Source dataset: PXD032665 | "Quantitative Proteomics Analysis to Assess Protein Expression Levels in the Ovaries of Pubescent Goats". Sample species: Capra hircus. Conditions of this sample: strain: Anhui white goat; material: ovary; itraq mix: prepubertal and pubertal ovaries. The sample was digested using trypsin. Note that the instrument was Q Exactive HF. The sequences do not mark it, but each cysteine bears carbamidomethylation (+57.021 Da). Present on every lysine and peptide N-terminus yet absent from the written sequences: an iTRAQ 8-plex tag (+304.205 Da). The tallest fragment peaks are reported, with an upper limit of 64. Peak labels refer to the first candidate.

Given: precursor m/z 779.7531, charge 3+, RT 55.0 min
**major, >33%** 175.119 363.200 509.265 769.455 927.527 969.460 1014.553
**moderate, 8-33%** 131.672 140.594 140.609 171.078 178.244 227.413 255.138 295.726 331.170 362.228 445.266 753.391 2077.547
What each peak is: {"175.12": "y1", "362.23": "b1", "445.27": "b2-CH4SO", "509.27": "b2", "753.39": "b4", "769.46": "y7", "927.53": "y9", "969.46": "b6", "1014.55": "y10"}
Suggested sequence: GM[Oxidation]PFSELAGLSGTPEGLVVR - 0.90
Precursor error: +0.9 ppm; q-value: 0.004; Protein: Superkiller complex protein 2 (SKIC2, A0A452EEJ2); Observed mass: 2336.237 Da; Order not fixed by the main ion series: P3-F4, S5-E6, L7-L10, G12-T13, P14-V19